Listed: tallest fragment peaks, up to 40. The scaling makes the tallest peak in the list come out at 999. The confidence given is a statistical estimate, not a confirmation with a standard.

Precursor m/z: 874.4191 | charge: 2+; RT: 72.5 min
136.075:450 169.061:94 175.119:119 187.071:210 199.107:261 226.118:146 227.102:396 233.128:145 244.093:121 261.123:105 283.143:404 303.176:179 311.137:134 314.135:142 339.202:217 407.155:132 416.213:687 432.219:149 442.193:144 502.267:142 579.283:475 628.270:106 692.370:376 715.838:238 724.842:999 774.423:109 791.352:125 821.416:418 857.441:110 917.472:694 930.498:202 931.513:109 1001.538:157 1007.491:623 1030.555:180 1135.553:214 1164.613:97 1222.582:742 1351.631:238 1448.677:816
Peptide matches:
- EGIPESQWELFEGAR (99%)
Modifications: none
Bonds covered: 12 of 14
Source protein: Prolyl aminopeptidase (PBR_2408, D8DUL5)
Peak identities:
136.075 450 unknown
169.061 94 b_2-H2O
175.119 119 y_1
187.071 210 b_2
199.107 261 int. PE-CO
226.118 146 unknown
227.102 396 int. PE
233.128 145 unknown
244.093 121 unknown
261.123 105 unknown
283.143 404 unknown
303.176 179 y_3
311.137 134 unknown
314.135 142 int. PES
339.202 217 unknown
407.155 132 unknown
416.213 687 unknown
432.219 149 y_4
442.193 144 int. PESQ
502.267 142 unknown
579.283 475 y_5
628.270 106 int. PESQW
692.370 376 y_6
715.838 238 y_12-H2O 2+
724.842 999 y_12 2+
774.423 109 unknown
791.352 125 unknown
821.416 418 y_7
857.441 110 unknown
917.472 694 unknown
930.498 202 unknown
931.513 109 unknown
1001.538 157 unknown
1007.491 623 y_8
1030.555 180 unknown
1135.553 214 y_9
1164.613 97 unknown
1222.582 742 y_10
1351.631 238 y_11
1448.677 816 y_12

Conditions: The sample was taken from Segatella baroniae B14. Conditions of this sample: strain: B14; material: cells; medium: M2-B. The enzyme used for digestion was trypsin. The instrument in this experiment was Q Exactive HF; ions were fragmented by HCD.